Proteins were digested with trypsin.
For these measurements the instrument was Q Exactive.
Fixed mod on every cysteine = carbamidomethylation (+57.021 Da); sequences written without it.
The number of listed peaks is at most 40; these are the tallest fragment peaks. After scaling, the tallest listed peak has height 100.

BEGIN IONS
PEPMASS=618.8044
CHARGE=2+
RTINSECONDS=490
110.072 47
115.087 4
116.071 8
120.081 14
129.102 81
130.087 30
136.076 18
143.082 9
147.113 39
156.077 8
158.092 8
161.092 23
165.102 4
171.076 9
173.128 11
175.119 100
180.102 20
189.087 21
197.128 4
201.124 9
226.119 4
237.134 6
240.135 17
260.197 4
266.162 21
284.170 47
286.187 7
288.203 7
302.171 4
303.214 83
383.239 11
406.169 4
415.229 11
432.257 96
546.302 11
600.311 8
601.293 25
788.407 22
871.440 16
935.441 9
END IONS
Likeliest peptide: TSLM(ox)NQYVHK [very strong]
Mods: oxidation on M4; Formula: C53H85N15O17S; Calculated monoisotopic mass: 1235.5969 Da; Bonds covered: 7 of 9; Order not fixed by the main ion series: T1-S2, N5-Q6
Marked peaks:
129.102: y1-H2O
284.170: y2
110.072: imm(H)
147.113: y1
130.087: y1-NH3
161.092: a2
788.407: y6
266.162: y2-H2O
189.087: b2
136.076: imm(Y)
871.440: y7-CH4SO
383.239: y3
546.302: y4
935.441: y7
171.076: b2-H2O
302.171: b3
406.169: NQY internal